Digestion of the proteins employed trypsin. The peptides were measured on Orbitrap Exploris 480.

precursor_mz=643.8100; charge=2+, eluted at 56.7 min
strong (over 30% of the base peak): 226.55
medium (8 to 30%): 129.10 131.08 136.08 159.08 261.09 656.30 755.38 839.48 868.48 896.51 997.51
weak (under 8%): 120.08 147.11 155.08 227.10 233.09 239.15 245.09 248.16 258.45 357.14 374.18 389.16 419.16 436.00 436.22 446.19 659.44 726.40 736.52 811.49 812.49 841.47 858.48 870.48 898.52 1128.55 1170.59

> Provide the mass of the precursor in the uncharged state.
1285.605 Da, the result of (m/z minus 1.00728) times 2.

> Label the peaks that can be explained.
147.11 [y1], 248.16 [y2], 436.22 [y4], 656.30 [y6], 755.38 [y7], 997.51 [y9], 1128.55 [y10], 159.08 [b2], 419.16 [b4], 129.10 [y1-H2O], 131.08 [a2], 136.08 [Y immonium]

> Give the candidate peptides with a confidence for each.
1. SAMEIVGYGMTK 0.99
Further peaks fit a co-eluting peptide: VRPELMLGPSDA, 2+, precursor 642.83. Ions: 446.19 [y5], 726.40 [b6], 839.48 [b7], 896.51 [b8]